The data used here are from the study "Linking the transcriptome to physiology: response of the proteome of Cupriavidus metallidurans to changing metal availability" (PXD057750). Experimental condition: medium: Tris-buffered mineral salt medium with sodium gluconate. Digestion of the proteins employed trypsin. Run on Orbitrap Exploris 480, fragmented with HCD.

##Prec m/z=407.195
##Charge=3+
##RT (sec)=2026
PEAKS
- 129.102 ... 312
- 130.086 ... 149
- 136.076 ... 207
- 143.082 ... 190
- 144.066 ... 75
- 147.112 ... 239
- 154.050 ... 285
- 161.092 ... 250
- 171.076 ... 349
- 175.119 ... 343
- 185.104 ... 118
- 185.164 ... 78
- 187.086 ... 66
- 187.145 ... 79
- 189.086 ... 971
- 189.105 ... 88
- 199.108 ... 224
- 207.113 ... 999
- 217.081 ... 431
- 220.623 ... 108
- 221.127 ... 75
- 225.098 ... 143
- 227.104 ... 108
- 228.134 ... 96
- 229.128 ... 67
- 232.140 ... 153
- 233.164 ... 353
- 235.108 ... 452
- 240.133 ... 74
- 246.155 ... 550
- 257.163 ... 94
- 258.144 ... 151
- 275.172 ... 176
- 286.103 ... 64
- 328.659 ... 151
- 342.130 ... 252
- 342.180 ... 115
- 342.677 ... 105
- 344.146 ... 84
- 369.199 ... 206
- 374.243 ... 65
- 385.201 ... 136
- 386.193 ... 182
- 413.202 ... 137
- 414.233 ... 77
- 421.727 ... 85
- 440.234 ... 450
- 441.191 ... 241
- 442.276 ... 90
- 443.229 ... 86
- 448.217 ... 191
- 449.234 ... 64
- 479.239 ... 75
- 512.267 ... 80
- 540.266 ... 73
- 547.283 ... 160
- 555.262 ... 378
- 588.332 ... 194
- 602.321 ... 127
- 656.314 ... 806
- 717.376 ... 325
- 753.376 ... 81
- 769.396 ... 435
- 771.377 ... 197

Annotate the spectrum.
175.119 [y1 +R], 232.140 [y2 +G], 369.199 [y3 +H], 185.104 [y3^2+], 440.234 [y4 +A], 220.623 [y4^2+], 555.262 [y5 +D], 656.314 [y6 +T], 328.659 [y6^2+], 769.396 [y7 +L], 385.201 [y7^2+], 217.081 [b2 +SE], 286.103 [b3-18], 189.086 [a2]

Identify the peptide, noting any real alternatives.
SESFLTDAHGR
Estimated probability: 99%